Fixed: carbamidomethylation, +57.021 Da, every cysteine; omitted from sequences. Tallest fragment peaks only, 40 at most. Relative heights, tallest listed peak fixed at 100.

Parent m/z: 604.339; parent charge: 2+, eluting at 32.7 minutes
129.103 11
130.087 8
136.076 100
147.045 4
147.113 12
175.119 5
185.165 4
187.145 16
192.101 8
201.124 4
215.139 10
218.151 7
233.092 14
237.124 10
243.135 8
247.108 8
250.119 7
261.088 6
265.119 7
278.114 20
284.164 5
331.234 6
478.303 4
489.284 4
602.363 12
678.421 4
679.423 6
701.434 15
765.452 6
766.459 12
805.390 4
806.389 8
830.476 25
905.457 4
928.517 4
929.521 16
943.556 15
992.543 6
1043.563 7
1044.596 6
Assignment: YTIEVLNSIR
Reliability: 0.99
Backbone bonds with an ion: 6 of 9
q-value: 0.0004
Fragment annotation:
129.103 11 unknown
130.087 8 unknown
136.076 100 imm(Y)
147.045 4 unknown
147.113 12 unknown
175.119 5 y1+
185.165 4 unknown
187.145 16 int TI-CO
192.101 8 unknown
201.124 4 int SI
215.139 10 int TI
218.151 7 unknown
233.092 14 unknown
237.124 10 a2+
243.135 8 int IE
247.108 8 b2-H2O+
250.119 7 unknown
261.088 6 unknown
265.119 7 b2+
278.114 20 unknown
284.164 5 unknown
331.234 6 unknown
478.303 4 unknown
489.284 4 y4+
602.363 12 y5+
678.421 4 unknown
679.423 6 unknown
701.434 15 y6+
765.452 6 unknown
766.459 12 unknown
805.390 4 unknown
806.389 8 unknown
830.476 25 y7+
905.457 4 unknown
928.517 4 unknown
929.521 16 unknown
943.556 15 y8+
992.543 6 unknown
1043.563 7 unknown
1044.596 6 unknown

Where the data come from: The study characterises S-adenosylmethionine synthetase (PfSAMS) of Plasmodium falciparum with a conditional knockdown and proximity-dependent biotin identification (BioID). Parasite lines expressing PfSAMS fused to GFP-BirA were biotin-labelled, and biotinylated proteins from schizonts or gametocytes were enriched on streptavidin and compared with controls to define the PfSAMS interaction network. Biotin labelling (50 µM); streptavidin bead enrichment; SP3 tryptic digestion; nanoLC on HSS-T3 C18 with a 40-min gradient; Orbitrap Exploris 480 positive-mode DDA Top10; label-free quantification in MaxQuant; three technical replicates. Recorded for this sample: organism: Plasmodium falciparum; strain: NF54; extract: streptavidin pull-down of biotinylated proteins; method: nanoLC-MS/MS Orbitrap Exploris 480 DDA positive mode. Digestion: trypsin. For these spectra the fragmentation method was HCD.